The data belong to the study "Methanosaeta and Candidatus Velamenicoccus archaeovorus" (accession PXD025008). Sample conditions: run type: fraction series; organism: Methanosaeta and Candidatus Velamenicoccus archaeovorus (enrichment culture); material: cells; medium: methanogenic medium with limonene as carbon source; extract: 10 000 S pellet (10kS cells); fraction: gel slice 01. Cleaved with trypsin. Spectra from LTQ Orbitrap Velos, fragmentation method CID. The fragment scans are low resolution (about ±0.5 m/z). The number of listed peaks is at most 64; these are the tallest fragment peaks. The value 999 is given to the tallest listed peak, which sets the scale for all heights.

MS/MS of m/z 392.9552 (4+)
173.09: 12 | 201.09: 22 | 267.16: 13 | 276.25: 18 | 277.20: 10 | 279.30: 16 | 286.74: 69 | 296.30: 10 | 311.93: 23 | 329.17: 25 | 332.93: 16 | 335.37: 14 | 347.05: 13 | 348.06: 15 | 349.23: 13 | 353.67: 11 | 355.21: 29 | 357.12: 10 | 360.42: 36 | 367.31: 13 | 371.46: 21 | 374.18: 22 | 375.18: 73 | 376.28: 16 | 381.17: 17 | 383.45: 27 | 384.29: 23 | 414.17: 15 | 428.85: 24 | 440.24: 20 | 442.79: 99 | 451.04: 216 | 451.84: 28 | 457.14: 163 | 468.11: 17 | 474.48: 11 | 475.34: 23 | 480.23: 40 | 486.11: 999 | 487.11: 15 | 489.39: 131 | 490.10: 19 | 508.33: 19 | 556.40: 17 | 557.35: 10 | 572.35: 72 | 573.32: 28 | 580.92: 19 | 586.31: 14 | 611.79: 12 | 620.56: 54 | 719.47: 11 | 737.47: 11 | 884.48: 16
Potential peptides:
  ISEQAHAIFPYHR, probability 0.99
Mods: none
Molecular formula: C72H105N21O19
Theoretical neutral mass: 1567.7896 Da
Intensity explained: 61%
Bond coverage: 5 of 12
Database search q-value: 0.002
Observed mass: 1567.792 Da
Residues the ladder does not order: E3-Q4, A5-F9, Y11-R13
Fragment assignments:
y3	475.34
y4	572.35
y4 2+	286.74
y9 3+	371.46
y12 3+	486.11
b2	201.09
y11-H2O 3+	451.04
b4-H2O	440.24
y11 3+ or y3-H2O	457.14
y4 isotope	573.32